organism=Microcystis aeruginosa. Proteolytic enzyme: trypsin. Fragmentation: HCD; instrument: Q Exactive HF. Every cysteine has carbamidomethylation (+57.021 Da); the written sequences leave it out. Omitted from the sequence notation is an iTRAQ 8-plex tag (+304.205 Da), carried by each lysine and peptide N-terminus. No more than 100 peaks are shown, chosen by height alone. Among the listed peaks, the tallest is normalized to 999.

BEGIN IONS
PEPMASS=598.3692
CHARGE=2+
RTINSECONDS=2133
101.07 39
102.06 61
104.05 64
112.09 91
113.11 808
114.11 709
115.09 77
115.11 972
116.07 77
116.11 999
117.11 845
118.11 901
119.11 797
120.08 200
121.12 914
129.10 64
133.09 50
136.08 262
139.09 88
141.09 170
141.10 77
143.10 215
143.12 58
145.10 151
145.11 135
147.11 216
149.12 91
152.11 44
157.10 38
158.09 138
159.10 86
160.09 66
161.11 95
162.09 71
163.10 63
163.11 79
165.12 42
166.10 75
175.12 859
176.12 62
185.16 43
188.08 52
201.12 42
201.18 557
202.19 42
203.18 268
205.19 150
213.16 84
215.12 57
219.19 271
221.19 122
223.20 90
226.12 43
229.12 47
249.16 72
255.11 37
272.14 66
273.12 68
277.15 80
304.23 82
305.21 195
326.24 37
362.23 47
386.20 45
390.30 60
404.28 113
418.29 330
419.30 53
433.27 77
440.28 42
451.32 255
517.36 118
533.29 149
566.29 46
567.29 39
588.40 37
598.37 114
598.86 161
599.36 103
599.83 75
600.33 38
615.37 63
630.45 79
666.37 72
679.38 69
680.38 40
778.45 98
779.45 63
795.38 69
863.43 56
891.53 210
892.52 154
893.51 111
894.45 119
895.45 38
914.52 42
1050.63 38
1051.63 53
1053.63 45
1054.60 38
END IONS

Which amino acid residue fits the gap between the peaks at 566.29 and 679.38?
That is a gap of 113.09, so it matches leucine or isoleucine (L/I) (residue mass 113.08).

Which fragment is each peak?
175.12: y1+ +R, 566.29: y4+ +YLD, 679.38: y5+ +L, 778.45: y6+ +V, 418.29: b1+ +L, 517.36: b2+ +V, 630.45: b3+ +L, 158.09: y1-NH3+, 272.14: y2-H2O+, 273.12: y2-NH3+, 386.20: y3-NH3+, 390.30: a1+, 598.37: parent++, 112.09: R-NH3 immonium, 136.08: Y immonium, 113.11: tag reporter, 114.11: tag reporter, 115.11: tag reporter, 116.11: tag reporter, 117.11: tag reporter, 118.11: tag reporter, 119.11: tag reporter, 121.12: tag reporter, 176.12: y1+ 13C, 419.30: b1+ 13C, 680.38: y5+ 13C, 779.45: y6+ 13C

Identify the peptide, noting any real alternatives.
LVLYLDR
Est. probability: 0.98

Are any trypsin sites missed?
The peptide contains none.